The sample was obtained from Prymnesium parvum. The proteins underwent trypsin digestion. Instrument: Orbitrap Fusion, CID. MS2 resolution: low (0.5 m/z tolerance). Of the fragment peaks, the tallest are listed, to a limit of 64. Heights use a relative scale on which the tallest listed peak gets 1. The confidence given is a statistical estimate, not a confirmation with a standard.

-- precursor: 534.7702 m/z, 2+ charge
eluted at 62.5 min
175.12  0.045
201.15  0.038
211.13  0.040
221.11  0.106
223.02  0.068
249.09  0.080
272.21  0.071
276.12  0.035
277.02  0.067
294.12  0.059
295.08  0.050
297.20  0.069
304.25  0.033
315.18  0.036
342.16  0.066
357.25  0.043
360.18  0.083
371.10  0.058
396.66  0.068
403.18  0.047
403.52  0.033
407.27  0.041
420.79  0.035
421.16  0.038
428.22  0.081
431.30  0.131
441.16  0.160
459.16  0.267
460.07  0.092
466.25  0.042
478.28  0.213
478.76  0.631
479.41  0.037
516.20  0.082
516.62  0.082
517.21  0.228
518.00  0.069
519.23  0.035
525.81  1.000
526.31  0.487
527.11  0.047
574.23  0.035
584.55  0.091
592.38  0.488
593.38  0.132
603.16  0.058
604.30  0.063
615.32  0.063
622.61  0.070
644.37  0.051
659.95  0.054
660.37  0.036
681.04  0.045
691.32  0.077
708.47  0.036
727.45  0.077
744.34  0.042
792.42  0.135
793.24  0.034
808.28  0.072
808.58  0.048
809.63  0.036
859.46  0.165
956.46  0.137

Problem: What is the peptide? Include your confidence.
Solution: EFTVNALM[Oxidation]K
Probability: 0.99

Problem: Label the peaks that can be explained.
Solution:
294.12 → y_2
407.27 → y_3
478.28 → y_4
592.38 → y_5
691.32 → y_6
792.42 → y_7
276.12 → y_2-H2O
360.18 → b_3-H2O
459.16 → b_4-H2O
644.37 → b_6-H2O
249.09 → a_2
525.81 → precursor-H2O^2+
460.07 → b_4-H2O isotope
593.38 → y_5 isotope
793.24 → y_7 isotope

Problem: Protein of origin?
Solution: AP-1 complex subunit gamma (AB1Y20_000295, A0AB34K4Y2), residues 522 to 530.

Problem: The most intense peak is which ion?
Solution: The identity of the m/z 525.81 peak is precursor-H2O^2+: the whole peptide after loss of water.

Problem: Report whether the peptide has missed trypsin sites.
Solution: It has none.